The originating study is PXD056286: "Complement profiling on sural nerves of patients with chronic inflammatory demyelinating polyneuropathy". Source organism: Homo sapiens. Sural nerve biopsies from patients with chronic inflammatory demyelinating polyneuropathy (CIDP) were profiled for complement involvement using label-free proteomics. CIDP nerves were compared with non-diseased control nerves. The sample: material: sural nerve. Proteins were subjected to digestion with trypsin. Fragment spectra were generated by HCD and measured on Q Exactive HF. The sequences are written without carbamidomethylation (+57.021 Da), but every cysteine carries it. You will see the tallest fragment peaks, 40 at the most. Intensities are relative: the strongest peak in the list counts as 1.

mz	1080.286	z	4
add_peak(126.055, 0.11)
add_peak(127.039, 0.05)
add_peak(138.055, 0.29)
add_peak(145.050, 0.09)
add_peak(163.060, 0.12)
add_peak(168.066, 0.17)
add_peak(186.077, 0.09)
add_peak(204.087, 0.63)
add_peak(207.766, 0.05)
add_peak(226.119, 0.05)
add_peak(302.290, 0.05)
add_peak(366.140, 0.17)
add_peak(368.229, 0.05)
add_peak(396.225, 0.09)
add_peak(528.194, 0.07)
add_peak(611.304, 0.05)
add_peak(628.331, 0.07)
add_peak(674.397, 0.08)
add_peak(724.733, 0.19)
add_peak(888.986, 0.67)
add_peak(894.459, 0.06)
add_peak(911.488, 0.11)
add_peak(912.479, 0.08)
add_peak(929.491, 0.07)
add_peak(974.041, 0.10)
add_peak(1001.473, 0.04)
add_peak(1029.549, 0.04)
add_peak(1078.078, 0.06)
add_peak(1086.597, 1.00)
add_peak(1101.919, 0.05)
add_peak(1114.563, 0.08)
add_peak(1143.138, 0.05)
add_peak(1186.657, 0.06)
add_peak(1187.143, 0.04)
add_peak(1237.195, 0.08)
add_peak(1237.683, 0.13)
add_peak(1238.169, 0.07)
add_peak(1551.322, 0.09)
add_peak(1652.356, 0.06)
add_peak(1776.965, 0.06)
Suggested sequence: not identified